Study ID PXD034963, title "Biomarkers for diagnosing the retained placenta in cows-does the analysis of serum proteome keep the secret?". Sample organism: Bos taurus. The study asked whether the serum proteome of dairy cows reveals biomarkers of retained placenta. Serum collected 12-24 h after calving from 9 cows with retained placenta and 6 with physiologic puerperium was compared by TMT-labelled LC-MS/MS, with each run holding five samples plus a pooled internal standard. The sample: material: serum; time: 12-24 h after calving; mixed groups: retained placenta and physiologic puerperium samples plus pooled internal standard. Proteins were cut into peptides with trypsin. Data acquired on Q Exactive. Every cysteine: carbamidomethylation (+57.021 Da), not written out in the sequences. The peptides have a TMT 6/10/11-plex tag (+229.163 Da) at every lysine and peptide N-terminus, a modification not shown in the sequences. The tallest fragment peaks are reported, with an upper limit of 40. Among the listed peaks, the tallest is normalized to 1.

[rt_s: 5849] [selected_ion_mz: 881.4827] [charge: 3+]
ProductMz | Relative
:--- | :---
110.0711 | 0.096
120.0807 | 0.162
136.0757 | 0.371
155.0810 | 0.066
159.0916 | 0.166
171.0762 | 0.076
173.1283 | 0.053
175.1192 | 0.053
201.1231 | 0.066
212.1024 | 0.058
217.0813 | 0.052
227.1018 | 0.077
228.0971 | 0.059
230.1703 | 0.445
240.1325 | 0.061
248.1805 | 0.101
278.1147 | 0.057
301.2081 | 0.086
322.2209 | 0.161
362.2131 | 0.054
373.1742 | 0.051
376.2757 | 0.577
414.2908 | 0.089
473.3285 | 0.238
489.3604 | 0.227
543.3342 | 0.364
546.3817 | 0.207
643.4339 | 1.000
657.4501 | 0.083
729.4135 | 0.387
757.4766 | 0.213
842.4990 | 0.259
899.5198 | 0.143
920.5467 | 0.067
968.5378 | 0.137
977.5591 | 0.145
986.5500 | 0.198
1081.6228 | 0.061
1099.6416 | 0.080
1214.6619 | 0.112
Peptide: ALEWLGGISSGGSTYYNPALK - 0.90
Calculated mass: 2641.4157 Da
Error: +4.0 ppm
Share of listed intensity explained: 46%
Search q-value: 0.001
Species: Bos taurus
Measured neutral mass: 2641.426 Da
Order not fixed by the main ion series: G7-N17, P18-A19
Matched peaks: imm(Y) 136.0757, imm(W) 159.0916, cleaved tag 230.1703, b1 301.2081, y1 376.2757, b2 414.2908, y2 489.3604, b3 543.3342, y4 657.4501, b4 729.4135, b5 842.4990, b6 899.5198